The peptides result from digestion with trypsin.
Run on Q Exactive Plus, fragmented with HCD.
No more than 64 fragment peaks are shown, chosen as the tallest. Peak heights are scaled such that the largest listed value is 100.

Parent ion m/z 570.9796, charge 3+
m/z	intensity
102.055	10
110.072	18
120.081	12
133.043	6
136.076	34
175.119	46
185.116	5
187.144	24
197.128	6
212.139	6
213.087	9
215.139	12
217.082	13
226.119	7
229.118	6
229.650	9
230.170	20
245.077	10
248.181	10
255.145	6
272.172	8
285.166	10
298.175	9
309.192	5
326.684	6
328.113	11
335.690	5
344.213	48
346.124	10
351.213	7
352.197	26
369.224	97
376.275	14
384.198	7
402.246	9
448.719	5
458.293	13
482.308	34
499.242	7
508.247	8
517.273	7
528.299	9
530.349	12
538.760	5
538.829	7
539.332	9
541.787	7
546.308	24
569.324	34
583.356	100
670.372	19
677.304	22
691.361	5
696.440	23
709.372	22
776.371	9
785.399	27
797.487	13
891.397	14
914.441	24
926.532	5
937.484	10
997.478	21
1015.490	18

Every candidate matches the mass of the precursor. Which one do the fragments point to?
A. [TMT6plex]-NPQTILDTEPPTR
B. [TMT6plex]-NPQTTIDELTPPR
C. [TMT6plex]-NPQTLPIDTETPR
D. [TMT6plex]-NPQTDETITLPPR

The answer is D, [TMT6plex]-NPQTDETITLPPR. Matched b and y ions stand at 4 for A, 8 for B, 5 for C and 15 for D.

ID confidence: 99%
Fragment ions:
| m/z | ion |
|---|---|
| 175.119 | y1 |
| 272.172 | y2 |
| 369.224 | y3 |
| 185.116 | y3++ |
| 482.308 | y4 |
| 583.356 | y5 |
| 696.440 | y6 |
| 797.487 | y7 |
| 926.532 | y8 |
| 344.213 | b1 |
| 569.324 | b3 |
| 670.372 | b4 |
| 785.399 | b5 |
| 914.441 | b6 |
| 1015.490 | b7 |
| 255.145 | y2-NH3 |
| 351.213 | y3-H2O |
| 352.197 | y3-NH3 |
| 997.478 | b7-H2O |
| 187.144 | internal TI-CO |
| 197.128 | internal TI-H2O |
| 215.139 | internal TI |
| 217.082 | internal TD |
| 226.119 | internal PQ |
| 245.077 | internal DE |
| 328.113 | internal TDE-H2O |
| 346.124 | internal TDE |
| 102.055 | immonium E |
| 230.170 | intact tag |
Likely co-fragmented peptide: [TMT6plex]-ASASYLDVC[Carbamidomethyl]DQVR, 3+, precursor 571.62. Ions: y3 402.246, y4 517.273, b4 546.308, y5 677.304, b5 709.372, y6 776.371, y7 891.397, b7 937.484